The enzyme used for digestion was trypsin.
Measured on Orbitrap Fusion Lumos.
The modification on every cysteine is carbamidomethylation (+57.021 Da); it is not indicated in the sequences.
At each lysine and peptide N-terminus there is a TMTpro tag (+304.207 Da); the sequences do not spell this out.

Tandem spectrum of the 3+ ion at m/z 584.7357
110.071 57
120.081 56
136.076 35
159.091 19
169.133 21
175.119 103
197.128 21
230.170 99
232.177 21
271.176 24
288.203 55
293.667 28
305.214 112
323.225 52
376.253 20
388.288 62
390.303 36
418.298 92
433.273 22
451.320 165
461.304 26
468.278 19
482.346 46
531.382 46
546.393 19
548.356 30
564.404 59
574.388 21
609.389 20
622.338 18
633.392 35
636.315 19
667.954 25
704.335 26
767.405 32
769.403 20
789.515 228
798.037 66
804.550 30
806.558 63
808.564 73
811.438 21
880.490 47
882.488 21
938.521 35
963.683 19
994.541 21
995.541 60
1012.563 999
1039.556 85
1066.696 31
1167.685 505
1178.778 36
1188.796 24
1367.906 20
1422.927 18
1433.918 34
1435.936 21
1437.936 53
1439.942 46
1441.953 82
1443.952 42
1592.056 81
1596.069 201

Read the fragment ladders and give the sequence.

Neutral precursor mass: 1751.185 Da, from m/z 584.7357 at charge 3+.

y ladder from the C-terminus, baseline water + proton = 19.018:
y1 451.320: +432.302 = K(+304.21)
y2 564.404: +113.084 = L/I
y4 789.515: +225.111 = perhaps P + Q (order unknown)
Last y -> MH+ (whole peptide): 962.68 = residues left unassigned

b-ion ladder, read starting at the N-terminus, from a single proton (1.007):
b1 418.298: +417.291 = L/I with the terminal +304.21
b2 531.382: +113.084 = L/I
b3 963.683: +432.301 = K(+304.21)
b5 1188.796: +225.113 = perhaps P + Q (order unknown)
From: last b ion; to: whole peptide (MH+ - H2O); difference: 545.39 = perhaps K(+304.21) + L/I (order unknown)

Together the steps give LLK[gap 225.113]LK, with each open stretch written as its mass. Any L could be I.

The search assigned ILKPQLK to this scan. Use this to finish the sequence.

PQ accounts for the 225.113 gap (calc. 225.111).
Its calculated mass is 1751.185 Da, and the precursor gives 1751.185.

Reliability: highly likely, 90%
Ions assigned:
y1+	451.320
y2+	564.404
y4+	789.515
y6++	667.954
b1+	418.298
b2+	531.382
b3+	963.683
b3++	482.346
b5+	1188.796
y2-H2O+	546.393
a1+	390.303
whole tag	305.214
Probable co-eluting peptide: TSEFLLR, charge 2, m/z 585.35; its peaks: y1+ 175.119, y2+ 288.203, y4+ 548.356, b3+ 622.338, b4+ 769.403, b5+ 882.488